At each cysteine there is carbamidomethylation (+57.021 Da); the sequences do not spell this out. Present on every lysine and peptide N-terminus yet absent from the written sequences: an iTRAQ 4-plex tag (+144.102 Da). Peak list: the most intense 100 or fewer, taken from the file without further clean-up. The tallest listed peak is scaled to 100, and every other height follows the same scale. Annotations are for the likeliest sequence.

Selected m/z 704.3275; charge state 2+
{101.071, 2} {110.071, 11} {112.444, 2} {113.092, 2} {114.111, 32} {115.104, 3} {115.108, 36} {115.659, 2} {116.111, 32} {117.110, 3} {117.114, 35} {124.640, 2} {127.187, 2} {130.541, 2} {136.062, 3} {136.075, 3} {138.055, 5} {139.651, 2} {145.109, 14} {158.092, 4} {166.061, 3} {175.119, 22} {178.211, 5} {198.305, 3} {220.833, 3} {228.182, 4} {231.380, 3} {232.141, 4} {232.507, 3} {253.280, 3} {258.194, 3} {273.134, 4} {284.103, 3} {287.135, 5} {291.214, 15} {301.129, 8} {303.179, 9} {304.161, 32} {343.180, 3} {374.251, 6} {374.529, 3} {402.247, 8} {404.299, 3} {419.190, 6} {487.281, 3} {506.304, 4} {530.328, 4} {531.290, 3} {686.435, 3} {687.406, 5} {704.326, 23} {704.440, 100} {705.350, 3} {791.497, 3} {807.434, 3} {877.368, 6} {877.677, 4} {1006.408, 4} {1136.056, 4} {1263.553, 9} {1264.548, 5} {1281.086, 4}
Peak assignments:
  175.12 y1+
  304.16 y2+
  419.19 y3+
  877.37 y8+
  1006.41 y9+
  232.14 b1+
  303.18 b2+
  402.25 b3+
  531.29 b4+
  158.09 y1-NH3+
  287.14 y2-NH3+
  374.25 a3+
  704.33 prec++
  101.07 Imm-Q
  145.11 tag ion
  114.11 reporter
  115.10 reporter
  115.11 reporter
  116.11 reporter
  117.11 reporter
  117.11 reporter
Top candidate: SAVESGQADDER 99%
Chemical formula: C52[13C]3H90N17[15N]O25 | Calculated monoisotopic mass: 1406.6396 Da | Share of listed intensity explained: 53% | Bonds covered: 7 of 11 | Residues the ladder does not order: S5-D9

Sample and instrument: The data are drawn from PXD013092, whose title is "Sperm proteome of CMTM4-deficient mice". Organism of origin: Mus musculus. Conditions of this sample: material: sperm; itraq mix: Cmtm4 knockout and wild type. The proteins were cleaved with trypsin. The spectra were recorded on Q Exactive.